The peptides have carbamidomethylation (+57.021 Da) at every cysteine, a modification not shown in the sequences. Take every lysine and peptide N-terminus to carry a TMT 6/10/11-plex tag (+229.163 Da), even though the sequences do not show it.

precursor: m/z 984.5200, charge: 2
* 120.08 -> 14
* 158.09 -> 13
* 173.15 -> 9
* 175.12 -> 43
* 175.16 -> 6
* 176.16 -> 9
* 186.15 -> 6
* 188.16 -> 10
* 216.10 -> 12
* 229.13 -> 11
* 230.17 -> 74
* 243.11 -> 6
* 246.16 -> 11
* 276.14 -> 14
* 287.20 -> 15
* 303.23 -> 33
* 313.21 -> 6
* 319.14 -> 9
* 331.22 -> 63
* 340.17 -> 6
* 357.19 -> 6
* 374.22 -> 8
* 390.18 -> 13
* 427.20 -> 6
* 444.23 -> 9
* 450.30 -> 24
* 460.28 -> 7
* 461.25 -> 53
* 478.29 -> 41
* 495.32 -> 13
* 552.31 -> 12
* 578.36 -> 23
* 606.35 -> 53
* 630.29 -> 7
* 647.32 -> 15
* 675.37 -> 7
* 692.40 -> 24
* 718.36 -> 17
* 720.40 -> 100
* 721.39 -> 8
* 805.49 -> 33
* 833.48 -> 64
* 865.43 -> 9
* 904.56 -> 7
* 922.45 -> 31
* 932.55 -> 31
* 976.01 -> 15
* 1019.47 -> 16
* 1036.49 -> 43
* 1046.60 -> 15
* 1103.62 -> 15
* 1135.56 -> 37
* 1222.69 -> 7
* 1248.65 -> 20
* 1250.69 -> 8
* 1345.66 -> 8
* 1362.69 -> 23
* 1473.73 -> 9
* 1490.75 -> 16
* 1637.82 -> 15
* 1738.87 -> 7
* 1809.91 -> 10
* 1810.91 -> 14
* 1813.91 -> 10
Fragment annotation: {"120.08": "imm. F", "158.09": "y(1)-17", "175.12": "y(1)", "216.10": "int. SQ", "229.13": "y(2)-17", "230.17": "cleaved tag", "243.11": "int. QN", "246.16": "y(2)", "276.14": "int. FQ", "303.23": "a(1)", "319.14": "int. NGF", "331.22": "b(1)", "357.19": "y(3)-17", "374.22": "y(3)", "390.18": "int. FQN", "444.23": "y(4)-17", "450.30": "a(2)", "460.28": "b(2)-18", "461.25": "y(4)", "478.29": "b(2)", "578.36": "a(3)", "606.35": "b(3)", "630.29": "y(6)-17", "647.32": "y(6)", "692.40": "a(4)", "718.36": "y(7)", "720.40": "b(4)", "805.49": "a(5)", "833.48": "b(5)", "865.43": "y(8)", "904.56": "a(6)", "922.45": "y(9)", "932.55": "b(6)", "976.01": "prec-17^2+", "1019.47": "y(10)-17", "1036.49": "y(10)", "1046.60": "b(7)", "1103.62": "b(8)", "1135.56": "y(11)", "1222.69": "a(9)", "1248.65": "y(12)", "1250.69": "b(9)", "1345.66": "y(13)-17", "1362.69": "y(13)", "1473.73": "y(14)-17", "1490.75": "y(14)", "1637.82": "y(15)"}
Candidates:
1. TFQNLVNGFAGESQAR: 99%
PTMs: only the fixed ones | Molecular formula: C83[13C]4H135N24[15N]O27 | Monoisotopic mass: 1967.0064 Da | Precursor error: +9.7 ppm | Backbone bonds with an ion: 14 of 15 | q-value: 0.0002

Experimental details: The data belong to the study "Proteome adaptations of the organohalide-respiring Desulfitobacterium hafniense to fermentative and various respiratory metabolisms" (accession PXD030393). Sample from Desulfitobacterium hafniense DCB-2. Proteolysis was carried out with trypsin. The measurements used Orbitrap Fusion Lumos as the mass spectrometer and HCD for fragmentation.